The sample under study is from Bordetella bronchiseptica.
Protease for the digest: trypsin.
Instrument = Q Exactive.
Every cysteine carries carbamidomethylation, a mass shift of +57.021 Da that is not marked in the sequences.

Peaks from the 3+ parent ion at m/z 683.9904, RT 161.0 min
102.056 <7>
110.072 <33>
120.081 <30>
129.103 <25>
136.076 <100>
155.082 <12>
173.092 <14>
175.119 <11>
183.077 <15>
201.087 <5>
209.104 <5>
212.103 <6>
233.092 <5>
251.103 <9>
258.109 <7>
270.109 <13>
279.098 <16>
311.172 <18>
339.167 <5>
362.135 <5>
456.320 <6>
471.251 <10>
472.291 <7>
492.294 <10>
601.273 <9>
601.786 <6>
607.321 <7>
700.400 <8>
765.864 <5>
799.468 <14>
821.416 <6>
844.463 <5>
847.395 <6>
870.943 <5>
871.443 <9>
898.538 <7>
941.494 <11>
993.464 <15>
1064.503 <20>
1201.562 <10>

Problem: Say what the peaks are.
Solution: 175.12 y1, 492.29 y4, 607.32 y5, 821.42 y7, 993.46 y9, 1064.50 y10, 1201.56 y11, 765.86 y14^2, 847.40 y15^2, 201.09 b2, 258.11 b3, 183.08 b2-H2O, 339.17 b4-H2O, 102.06 a1, 173.09 a2, 209.10 int(HA), 233.09 int(YS-H2O), 251.10 int(YS), 110.07 immonium H, 120.08 immonium F, 136.08 immonium Y

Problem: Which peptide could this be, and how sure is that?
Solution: EAGVYSEIHAGDVDDAFVR (99%)

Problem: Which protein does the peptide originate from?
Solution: GMP synthase [glutamine-hydrolyzing] (guaA, Q7WK13), residues 24 to 42.

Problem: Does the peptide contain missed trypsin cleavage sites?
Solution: None were missed.

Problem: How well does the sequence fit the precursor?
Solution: The calculated value is m/z 683.9886, and the resulting error is +2.6 ppm.